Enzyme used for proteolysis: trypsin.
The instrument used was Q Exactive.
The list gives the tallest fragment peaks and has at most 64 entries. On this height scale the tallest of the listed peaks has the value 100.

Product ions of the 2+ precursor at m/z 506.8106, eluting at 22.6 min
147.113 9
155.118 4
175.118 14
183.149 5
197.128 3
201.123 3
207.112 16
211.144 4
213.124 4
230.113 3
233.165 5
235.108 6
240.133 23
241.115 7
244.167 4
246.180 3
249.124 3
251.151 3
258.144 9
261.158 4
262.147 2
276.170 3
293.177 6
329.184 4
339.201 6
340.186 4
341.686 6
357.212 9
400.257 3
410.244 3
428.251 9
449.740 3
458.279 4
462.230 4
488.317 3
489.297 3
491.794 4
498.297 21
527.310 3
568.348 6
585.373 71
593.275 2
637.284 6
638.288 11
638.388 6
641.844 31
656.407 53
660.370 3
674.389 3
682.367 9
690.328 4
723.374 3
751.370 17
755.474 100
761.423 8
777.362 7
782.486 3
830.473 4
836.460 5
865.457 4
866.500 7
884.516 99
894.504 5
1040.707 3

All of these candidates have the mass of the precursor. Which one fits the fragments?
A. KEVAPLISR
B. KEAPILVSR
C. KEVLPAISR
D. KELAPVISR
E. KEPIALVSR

A = KEVAPLISR.

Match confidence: 99%
Ion assignments: y7 755.474, y8 884.516, y5 585.373, y6 656.407, b2-18 240.133, precursor-17^2 498.297, y1 175.118, b4 428.251, b2 258.144, b3 357.212, b2-17 241.115, y8-18 866.500, y5-17 568.348, b3-18 339.201, b6 638.388, PL-28 internal 183.149, b3-17 340.186, PL internal 211.144, IS internal 201.123, y4 488.317, y2 262.147